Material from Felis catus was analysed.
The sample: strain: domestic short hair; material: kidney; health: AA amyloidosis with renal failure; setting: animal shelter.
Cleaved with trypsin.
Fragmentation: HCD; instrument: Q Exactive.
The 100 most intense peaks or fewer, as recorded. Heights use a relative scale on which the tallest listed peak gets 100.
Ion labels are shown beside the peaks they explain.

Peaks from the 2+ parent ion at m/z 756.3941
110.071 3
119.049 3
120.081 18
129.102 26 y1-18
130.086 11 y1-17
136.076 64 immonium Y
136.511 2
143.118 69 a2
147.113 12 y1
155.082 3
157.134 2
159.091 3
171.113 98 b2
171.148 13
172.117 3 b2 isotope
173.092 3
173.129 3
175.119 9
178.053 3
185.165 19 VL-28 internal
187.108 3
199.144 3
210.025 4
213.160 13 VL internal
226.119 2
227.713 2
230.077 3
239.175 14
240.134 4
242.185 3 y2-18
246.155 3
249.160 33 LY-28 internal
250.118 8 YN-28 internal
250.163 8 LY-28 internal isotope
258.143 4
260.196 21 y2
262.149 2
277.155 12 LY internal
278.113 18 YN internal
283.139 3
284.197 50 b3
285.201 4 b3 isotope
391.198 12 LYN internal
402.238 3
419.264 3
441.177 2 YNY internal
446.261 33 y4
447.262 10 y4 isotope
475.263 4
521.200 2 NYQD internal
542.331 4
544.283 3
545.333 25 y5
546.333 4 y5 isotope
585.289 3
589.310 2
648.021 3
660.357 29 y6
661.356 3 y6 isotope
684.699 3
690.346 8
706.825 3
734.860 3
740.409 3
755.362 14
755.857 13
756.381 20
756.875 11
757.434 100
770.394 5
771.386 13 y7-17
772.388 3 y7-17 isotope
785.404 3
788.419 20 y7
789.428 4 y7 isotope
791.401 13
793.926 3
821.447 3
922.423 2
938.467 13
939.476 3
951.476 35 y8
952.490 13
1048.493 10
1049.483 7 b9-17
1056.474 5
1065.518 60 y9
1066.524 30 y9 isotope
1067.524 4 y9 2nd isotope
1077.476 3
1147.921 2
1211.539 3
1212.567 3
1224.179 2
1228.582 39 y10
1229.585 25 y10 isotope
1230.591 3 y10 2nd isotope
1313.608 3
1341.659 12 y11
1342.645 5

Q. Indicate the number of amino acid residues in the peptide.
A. Length: 13 residues.

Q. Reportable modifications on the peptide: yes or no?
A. None to report.

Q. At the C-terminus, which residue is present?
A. That is lysine (K).

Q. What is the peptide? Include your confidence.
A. AVLYNYQDVGELK
Confidence: 0.99

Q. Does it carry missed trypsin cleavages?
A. Count: 0.

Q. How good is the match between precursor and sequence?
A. By calculation the m/z is 756.3907, which means an error of +4.6 ppm.

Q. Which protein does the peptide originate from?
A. Complement C3 (C3, A0ABI8ASK7), residues 850 to 862.